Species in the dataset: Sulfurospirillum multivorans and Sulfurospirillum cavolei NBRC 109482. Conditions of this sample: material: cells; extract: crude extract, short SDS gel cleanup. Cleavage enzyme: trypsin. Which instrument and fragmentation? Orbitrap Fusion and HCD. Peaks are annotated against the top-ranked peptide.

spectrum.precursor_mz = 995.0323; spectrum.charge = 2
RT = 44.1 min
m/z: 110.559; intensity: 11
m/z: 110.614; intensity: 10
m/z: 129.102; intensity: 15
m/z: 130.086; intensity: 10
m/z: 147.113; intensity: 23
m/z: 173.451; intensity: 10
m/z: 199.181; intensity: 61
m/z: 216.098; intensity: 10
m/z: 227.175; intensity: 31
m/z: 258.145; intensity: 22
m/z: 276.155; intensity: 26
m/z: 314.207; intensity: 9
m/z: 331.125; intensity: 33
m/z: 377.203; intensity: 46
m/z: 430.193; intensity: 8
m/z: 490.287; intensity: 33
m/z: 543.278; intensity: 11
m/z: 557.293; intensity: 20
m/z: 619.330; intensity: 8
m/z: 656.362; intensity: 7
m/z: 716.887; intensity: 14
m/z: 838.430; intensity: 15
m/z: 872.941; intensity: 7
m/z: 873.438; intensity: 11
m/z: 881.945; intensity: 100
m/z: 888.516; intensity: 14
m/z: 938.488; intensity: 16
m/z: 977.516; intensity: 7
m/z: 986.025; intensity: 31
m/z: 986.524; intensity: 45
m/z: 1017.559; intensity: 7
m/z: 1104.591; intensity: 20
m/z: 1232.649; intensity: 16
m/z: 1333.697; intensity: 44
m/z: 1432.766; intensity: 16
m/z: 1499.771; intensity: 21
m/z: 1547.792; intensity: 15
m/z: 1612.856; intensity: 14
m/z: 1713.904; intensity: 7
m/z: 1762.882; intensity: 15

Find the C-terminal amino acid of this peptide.
Lysine [K].

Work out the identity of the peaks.
129.102 y1-H2O; 130.086 y1-NH3; 147.113 y1; 199.181 a2; 216.098 internal-SQ; 227.175 b2; 258.145 y2-H2O; 276.155 y2; 314.207 b3; 331.125 internal-SQD; 377.203 y3; 430.193 internal-SQDV; 490.287 y4; 557.293 b5; 619.330 y5; 656.362 b6; 716.887 y12 2+; 838.430 y14 2+; 872.941 y15-H2O 2+; 873.438 y15-NH3 2+; 881.945 y15 2+; 888.516 y7; 938.488 y16 2+; 986.025 precursor-H2O 2+; 986.524 precursor-NH3 2+; 1017.559 y8; 1104.591 y9; 1232.649 y10; 1333.697 y11; 1432.766 y12; 1499.771 b13; 1547.792 y13; 1612.856 b14; 1713.904 b15; 1762.882 y15

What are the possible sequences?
{"LISQDVTQSERLELTEK": 0.99}

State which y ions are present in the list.
y1, y2, y3, y4, y5, y7, y8, y9, y10, y11, y12, y13, y14, y15 and y16.

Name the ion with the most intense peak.
Peak m/z 881.945 -> y15 2+: the last 15 residues (SQDVTQSERLELTEK), charge 2+.